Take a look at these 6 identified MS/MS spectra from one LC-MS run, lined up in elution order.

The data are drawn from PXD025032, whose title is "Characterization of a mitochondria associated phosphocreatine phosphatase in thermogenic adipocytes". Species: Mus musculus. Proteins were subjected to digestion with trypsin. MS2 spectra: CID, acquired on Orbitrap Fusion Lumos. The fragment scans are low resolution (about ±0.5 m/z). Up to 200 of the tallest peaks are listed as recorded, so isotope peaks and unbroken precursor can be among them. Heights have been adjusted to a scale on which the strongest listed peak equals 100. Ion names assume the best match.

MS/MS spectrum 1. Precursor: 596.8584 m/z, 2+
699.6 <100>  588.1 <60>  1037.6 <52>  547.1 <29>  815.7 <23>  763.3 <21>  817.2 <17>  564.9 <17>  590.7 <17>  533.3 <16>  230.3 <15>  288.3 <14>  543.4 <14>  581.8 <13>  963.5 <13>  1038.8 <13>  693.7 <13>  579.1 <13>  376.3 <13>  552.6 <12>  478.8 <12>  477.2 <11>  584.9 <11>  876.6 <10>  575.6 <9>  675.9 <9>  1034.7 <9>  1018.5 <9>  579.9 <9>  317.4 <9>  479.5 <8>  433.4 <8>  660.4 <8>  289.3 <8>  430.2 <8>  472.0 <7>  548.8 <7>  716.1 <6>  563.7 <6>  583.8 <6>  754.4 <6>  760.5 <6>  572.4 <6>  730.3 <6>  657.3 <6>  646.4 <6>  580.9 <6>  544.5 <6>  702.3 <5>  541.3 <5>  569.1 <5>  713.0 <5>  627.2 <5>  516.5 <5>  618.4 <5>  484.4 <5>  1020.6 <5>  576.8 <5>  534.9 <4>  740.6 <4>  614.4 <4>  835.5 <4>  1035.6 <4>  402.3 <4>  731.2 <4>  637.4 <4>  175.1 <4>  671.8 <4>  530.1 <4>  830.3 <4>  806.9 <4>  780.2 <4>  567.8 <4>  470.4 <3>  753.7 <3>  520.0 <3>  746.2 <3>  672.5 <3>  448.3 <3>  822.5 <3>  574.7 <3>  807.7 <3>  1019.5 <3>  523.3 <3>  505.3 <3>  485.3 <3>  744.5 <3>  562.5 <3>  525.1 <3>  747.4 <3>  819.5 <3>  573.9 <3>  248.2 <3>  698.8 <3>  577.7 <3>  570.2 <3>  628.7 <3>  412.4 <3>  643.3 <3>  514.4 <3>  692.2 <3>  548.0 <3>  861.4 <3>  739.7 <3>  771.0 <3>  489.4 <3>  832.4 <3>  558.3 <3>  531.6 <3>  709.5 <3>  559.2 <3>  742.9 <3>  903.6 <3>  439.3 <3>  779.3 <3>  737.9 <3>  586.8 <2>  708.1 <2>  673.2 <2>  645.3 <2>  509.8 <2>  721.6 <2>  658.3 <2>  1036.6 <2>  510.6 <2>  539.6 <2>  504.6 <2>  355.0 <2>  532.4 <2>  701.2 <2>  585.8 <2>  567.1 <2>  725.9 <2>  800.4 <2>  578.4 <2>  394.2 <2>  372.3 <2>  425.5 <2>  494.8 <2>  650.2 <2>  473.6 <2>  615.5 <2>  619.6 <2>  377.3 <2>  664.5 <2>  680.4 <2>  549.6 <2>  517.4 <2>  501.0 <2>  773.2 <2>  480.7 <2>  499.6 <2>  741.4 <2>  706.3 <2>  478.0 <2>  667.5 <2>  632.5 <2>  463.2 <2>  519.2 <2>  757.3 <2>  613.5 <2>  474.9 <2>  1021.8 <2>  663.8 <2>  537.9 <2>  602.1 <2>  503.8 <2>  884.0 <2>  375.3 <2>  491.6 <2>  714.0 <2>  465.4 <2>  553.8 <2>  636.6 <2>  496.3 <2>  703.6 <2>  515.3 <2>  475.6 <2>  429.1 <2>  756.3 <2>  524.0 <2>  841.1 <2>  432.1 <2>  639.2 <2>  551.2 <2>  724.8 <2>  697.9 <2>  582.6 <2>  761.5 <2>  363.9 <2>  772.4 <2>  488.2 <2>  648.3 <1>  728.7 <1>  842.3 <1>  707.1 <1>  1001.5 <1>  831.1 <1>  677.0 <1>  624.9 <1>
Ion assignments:
- 588.1: precursor-H2O++
- 547.1: y3
- 763.3: y5
- 533.3: b3
- 376.3: y1
- 876.6: y6
- 317.4: b1
- 433.4: y2
- 660.4: y4
- 430.2: b2
- 760.5: b5
- 646.4: b4
- 402.3: a2
- 505.3: a3
- 548.0: y3 13C
- 377.3: y1 13C
- 761.5: b5 13C
Putative peptide: [+229.1629]-SICINGK[+229.1629]
How sure: good, 90%
Other contenders: n/a

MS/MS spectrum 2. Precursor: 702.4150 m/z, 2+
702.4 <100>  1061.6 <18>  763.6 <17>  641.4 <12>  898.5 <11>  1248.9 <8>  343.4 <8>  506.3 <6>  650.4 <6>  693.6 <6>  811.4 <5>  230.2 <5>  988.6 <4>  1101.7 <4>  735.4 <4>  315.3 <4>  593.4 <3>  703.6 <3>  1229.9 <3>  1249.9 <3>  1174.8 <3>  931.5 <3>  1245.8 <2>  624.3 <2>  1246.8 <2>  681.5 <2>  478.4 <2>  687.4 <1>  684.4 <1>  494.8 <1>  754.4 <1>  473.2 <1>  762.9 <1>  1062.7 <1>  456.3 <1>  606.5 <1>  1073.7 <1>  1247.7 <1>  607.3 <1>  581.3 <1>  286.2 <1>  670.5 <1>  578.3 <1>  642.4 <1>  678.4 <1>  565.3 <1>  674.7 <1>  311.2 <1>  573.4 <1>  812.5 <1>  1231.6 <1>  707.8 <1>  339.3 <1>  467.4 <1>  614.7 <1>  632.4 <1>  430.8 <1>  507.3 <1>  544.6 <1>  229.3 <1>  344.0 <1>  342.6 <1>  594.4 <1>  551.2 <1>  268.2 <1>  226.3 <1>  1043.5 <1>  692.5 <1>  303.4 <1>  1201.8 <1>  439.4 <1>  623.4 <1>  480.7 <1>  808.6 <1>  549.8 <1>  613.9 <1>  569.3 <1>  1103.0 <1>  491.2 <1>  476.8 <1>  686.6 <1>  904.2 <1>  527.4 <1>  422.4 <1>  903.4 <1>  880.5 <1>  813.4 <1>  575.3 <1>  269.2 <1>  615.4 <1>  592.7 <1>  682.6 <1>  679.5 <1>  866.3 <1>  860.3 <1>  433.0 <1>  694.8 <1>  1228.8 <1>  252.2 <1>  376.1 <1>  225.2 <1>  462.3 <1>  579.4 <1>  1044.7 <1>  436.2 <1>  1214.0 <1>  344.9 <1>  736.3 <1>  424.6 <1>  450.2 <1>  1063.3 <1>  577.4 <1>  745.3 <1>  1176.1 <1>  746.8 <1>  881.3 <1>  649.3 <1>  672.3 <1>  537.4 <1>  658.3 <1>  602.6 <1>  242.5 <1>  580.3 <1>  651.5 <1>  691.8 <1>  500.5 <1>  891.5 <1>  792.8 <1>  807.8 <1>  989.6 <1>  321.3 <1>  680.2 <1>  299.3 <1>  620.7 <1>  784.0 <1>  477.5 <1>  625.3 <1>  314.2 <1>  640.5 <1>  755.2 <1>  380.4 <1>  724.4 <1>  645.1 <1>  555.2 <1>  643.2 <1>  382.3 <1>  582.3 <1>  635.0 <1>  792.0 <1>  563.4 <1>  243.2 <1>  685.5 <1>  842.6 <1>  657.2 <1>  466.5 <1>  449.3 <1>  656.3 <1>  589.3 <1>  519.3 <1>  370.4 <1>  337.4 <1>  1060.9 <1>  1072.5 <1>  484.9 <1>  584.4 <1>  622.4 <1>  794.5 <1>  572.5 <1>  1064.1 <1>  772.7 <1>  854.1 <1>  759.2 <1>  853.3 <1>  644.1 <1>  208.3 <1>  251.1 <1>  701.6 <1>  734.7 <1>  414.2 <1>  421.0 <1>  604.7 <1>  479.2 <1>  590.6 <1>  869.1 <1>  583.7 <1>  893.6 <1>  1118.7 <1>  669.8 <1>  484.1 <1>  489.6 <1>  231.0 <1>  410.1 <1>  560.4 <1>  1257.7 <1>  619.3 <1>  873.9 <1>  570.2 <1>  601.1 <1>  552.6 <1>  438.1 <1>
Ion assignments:
- 1061.6: y10
- 763.6: b5
- 641.4: y6
- 898.5: y9
- 343.4: b1
- 506.3: b2
- 650.4: b4
- 693.6: precursor-H2O++
- 811.4: y8
- 988.6: b8
- 1101.7: b9
- 735.4: a5
- 315.3: a1
- 593.4: b3
- 1229.9: b10
- 931.5: b7
- 624.3: y6-NH3
- 478.4: a2
- 754.4: y7
- 473.2: y4
- 1062.7: y10 13C
- 456.3: y4-NH3
- 1073.7: a9
- 286.2: y2-NH3
- 642.4: y6 13C
- 812.5: y8 13C
- 632.4: b4-H2O
- 507.3: b2 13C
- 594.4: b3 13C
- 1043.5: y10-H2O
- 1201.8: a10
- 1044.7: y10-H2O 13C
- 651.5: b4 13C
- 989.6: b8 13C
- 625.3: y6-NH3 13C
Putative peptide: (+229.16)-LYSGLPAGIQR
How sure: firm, 99%
Other contenders: n/a

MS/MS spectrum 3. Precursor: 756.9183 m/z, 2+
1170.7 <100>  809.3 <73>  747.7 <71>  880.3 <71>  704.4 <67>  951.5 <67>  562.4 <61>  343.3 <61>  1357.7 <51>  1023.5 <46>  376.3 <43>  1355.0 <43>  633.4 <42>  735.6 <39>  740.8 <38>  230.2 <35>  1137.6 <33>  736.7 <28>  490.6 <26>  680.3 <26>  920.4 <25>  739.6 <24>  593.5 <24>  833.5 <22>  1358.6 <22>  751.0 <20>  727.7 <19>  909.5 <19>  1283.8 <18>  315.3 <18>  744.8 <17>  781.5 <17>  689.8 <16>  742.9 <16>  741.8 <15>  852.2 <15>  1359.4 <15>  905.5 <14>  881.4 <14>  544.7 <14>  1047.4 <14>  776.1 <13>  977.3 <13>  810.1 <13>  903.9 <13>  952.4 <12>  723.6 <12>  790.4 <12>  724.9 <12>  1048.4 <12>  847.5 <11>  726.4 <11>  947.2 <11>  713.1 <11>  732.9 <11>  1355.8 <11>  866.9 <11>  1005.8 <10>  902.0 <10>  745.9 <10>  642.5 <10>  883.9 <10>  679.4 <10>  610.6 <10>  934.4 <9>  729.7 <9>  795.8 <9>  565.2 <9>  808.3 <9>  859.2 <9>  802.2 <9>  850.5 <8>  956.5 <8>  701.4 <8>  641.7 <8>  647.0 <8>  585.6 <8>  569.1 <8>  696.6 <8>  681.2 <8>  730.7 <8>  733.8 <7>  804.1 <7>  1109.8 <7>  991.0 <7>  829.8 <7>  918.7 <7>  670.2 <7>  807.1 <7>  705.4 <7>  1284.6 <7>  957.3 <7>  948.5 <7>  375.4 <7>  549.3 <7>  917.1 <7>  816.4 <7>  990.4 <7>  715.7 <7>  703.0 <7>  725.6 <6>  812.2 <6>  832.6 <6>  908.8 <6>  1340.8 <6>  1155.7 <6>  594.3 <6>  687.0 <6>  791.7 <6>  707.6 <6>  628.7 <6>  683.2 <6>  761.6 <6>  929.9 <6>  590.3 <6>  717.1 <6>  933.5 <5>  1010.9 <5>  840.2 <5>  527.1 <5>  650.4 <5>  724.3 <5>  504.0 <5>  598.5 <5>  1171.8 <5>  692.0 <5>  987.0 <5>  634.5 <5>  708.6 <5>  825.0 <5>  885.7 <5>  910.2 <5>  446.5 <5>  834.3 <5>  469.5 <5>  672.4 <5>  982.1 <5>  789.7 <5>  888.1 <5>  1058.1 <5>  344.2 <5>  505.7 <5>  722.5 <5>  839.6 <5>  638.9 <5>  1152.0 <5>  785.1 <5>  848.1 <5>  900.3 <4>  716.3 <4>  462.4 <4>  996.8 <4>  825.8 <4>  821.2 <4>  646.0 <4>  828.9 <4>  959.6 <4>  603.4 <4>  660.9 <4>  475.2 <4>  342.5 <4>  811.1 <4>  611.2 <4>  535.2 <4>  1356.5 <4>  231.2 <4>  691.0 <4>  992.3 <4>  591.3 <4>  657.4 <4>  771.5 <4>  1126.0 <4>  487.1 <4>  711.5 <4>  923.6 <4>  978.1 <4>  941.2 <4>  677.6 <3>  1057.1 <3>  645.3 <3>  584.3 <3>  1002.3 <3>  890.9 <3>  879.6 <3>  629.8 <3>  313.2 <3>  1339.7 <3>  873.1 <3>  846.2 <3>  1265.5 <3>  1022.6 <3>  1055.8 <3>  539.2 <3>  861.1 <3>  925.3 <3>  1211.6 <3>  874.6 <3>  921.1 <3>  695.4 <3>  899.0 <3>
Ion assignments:
- 1170.7: y8
- 809.3: b5
- 747.7: precursor-H2O++
- 880.3: b6
- 704.4: y4
- 951.5: b7
- 562.4: y2
- 343.3: b1
- 1023.5: y7
- 376.3: y1
- 633.4: y3
- 1137.6: b8
- 680.3: b4
- 920.4: y6
- 593.5: b3
- 833.5: y5
- 315.3: a1
- 881.4: b6 13C
- 810.1: b5 13C
- 952.4: b7 13C
- 565.2: a3
- 681.2: b4 13C
- 705.4: y4 13C
- 933.5: b7-H2O
- 1171.8: y8 13C
- 634.5: y3 13C
- 462.4: a2
Putative peptide: [+229.1629]-IFCSEAAWK[+229.1629]
How sure: good, 90%
Other contenders: n/a

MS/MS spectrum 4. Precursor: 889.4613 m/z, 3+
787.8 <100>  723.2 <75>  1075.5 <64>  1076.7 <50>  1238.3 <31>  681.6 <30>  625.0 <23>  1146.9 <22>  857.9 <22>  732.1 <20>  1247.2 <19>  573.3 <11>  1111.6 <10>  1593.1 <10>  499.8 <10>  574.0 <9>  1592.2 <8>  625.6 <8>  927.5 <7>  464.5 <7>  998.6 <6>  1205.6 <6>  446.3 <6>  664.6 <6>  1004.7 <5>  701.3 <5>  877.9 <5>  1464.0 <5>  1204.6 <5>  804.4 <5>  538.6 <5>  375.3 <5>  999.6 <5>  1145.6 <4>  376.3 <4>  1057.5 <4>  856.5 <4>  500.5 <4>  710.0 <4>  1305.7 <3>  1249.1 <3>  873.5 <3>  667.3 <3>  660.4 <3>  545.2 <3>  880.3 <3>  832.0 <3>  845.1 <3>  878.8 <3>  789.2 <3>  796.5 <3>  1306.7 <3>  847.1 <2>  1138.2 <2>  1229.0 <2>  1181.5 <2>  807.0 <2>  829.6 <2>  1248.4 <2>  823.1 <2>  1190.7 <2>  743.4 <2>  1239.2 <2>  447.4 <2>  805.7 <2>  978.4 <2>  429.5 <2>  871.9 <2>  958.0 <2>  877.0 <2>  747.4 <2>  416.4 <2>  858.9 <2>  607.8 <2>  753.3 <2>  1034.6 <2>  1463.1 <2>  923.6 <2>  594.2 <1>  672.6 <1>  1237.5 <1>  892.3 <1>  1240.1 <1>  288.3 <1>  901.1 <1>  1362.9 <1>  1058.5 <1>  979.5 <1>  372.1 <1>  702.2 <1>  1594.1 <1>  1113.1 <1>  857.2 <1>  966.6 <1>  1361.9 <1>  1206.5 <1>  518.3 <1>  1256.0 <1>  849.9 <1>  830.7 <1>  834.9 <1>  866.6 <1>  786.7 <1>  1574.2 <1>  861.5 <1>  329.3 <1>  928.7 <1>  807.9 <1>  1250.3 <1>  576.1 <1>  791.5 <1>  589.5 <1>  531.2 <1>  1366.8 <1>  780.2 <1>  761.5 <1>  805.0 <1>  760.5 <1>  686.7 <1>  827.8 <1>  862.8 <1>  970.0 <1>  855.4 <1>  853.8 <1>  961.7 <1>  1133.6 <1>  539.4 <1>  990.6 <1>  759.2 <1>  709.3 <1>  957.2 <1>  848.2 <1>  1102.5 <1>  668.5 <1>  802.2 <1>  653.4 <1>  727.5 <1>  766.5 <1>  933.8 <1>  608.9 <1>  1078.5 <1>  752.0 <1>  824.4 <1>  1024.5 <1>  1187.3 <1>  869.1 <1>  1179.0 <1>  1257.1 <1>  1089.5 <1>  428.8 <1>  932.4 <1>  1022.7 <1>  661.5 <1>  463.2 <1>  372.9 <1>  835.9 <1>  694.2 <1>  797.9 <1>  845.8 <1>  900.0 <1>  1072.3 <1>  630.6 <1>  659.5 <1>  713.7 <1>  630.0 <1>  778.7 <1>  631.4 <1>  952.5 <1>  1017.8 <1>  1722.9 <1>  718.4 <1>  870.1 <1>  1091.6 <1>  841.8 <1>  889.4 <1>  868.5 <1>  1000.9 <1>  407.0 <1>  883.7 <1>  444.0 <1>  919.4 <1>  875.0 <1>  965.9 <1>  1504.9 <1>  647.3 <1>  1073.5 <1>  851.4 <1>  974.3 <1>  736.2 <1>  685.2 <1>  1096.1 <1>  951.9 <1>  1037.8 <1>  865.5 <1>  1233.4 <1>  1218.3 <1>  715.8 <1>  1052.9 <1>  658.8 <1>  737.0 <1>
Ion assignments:
- 787.8: b14-H2O++
- 723.2: b13-H2O++
- 1075.5: y11
- 1076.7: y11 13C
- 681.6: b12++
- 625.0: b11++
- 1146.9: b22++
- 732.1: b13++
- 573.3: b10++
- 499.8: b9++
- 927.5: b8
- 998.6: b9
- 446.3: y4
- 1204.6: y12
- 804.4: y8
- 375.3: y3
- 999.6: b9 13C
- 1145.6: b10
- 1057.5: y11-H2O
- 856.5: b7
- 710.0: y14++
- 1305.7: y13
- 873.5: y9-H2O
- 660.4: y6
- 545.2: y5
- 845.1: b15++
- 796.5: b14++
- 1306.7: y13 13C
- 447.4: y4 13C
- 1058.5: y11-H2O 13C
- 928.7: b8 13C
- 661.5: y6 13C
Putative peptide: [+229.1629]-VASGQALAAFCLTEPSSGSDVASIR
How sure: good, 90%
Other contenders: n/a

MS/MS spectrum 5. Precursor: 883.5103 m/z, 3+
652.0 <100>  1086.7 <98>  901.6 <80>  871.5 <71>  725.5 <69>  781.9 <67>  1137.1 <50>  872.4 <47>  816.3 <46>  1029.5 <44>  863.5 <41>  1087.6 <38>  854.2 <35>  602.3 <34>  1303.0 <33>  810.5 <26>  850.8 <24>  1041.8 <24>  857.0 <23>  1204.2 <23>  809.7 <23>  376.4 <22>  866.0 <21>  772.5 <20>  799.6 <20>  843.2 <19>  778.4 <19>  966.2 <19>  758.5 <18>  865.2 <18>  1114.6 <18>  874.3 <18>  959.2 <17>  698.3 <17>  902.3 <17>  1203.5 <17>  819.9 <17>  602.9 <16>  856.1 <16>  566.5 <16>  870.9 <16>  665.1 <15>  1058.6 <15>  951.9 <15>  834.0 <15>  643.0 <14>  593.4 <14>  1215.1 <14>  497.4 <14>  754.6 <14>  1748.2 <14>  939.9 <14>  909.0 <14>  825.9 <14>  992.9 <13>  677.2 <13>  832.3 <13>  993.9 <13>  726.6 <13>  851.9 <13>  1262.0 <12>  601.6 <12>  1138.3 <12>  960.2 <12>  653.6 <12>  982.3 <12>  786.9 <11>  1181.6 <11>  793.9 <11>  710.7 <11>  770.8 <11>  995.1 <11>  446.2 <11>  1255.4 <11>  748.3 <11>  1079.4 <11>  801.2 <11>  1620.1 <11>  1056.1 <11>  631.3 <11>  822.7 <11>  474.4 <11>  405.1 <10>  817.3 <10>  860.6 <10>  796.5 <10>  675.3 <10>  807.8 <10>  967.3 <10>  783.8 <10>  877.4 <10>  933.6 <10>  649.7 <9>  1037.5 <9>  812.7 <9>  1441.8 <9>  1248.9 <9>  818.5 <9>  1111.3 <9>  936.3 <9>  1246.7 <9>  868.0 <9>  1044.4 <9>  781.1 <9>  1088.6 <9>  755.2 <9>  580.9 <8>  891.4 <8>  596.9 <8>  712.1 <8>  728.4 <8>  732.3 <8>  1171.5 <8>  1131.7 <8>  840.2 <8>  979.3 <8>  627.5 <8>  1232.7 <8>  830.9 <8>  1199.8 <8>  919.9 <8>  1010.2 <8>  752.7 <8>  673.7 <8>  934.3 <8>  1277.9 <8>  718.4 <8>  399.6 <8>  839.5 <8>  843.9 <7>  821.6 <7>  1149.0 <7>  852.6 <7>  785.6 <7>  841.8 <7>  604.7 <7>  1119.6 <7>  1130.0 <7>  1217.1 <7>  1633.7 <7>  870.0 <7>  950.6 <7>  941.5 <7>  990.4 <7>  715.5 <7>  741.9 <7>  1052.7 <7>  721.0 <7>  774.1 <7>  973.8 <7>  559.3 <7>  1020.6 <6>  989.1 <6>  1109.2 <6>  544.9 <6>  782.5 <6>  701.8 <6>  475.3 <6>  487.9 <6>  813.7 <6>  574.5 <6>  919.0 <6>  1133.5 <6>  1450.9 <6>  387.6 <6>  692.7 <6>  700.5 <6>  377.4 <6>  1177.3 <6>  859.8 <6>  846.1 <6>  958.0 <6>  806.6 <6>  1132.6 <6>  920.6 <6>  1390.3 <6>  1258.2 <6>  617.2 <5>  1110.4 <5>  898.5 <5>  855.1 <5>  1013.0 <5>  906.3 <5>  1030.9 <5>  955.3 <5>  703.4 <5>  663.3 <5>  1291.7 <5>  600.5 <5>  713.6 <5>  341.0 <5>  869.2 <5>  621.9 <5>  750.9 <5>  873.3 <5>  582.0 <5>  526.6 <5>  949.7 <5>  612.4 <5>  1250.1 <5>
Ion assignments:
- 652.0: b12++
- 1086.7: y8
- 901.6: y6
- 725.5: b13++
- 781.9: b14++
- 1137.1: b21++
- 1029.5: y7
- 602.3: b11++
- 810.5: b15++
- 376.4: y1
- 1114.6: b10-H2O
- 1203.5: b11
- 1199.8: y9
- 574.5: y3
- 377.4: y1 13C
- 703.4: y4
Putative peptide: (+229.16)-ISAGLM(+15.99)TGGVAVFIGQPTEVVK(+229.16)
How sure: good, 90%
Other contenders: n/a

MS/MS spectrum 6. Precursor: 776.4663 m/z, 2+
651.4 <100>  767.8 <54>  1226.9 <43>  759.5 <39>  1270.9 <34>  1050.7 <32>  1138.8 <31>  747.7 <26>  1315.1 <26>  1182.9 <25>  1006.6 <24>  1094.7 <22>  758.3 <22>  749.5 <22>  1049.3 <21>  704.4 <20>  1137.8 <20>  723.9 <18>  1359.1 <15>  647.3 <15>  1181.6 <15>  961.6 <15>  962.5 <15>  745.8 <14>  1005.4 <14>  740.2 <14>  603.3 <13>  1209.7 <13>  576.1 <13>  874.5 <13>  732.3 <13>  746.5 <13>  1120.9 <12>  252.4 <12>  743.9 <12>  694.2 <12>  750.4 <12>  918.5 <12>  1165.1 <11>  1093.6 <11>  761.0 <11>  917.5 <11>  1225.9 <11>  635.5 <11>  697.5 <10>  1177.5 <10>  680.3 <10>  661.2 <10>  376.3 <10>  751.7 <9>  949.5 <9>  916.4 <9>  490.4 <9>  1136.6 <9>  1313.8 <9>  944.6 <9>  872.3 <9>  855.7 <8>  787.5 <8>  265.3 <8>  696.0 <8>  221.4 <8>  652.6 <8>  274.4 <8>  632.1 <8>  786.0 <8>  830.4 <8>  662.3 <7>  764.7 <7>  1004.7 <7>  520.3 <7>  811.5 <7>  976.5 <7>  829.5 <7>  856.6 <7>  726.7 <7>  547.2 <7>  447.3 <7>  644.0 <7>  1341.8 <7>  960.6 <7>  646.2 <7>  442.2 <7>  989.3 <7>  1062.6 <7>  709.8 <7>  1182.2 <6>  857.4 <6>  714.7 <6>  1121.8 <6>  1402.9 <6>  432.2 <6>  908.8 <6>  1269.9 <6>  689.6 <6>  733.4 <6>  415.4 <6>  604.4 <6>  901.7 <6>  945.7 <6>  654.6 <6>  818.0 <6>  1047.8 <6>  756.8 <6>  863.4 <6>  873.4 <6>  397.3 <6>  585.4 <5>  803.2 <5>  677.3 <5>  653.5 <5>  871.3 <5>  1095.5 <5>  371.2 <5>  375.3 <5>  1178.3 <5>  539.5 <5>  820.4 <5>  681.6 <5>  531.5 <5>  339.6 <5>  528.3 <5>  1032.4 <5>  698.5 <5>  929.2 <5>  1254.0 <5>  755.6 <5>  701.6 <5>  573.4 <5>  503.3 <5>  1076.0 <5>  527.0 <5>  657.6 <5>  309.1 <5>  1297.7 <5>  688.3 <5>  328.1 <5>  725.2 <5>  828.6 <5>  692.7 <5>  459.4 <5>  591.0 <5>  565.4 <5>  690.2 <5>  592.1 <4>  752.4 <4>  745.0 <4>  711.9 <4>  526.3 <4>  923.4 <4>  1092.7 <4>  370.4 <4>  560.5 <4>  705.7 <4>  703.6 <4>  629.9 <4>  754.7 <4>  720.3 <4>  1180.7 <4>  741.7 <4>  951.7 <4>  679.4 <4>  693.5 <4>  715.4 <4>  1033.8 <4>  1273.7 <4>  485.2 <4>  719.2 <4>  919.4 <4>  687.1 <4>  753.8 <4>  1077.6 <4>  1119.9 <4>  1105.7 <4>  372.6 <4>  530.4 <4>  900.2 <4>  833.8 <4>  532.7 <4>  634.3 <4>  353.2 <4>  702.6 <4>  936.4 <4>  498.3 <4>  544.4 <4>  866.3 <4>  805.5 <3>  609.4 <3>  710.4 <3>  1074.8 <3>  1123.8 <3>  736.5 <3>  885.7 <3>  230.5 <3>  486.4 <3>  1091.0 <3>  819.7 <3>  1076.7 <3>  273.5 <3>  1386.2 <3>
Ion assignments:
- 767.8: precursor-H2O++
- 603.3: b3
- 1209.7: y8
- 732.3: b4
- 376.3: y1
- 949.5: y6
- 490.4: b2
- 976.5: b6
- 447.3: y2
- 1062.6: y7
- 733.4: b4 13C
- 604.4: b3 13C
- 863.4: b5
- 585.4: b3-H2O
- 1105.7: b7
Putative peptide: (+229.16)-LFLEMLEAK(+229.16)
How sure: good, 90%
Other contenders: n/a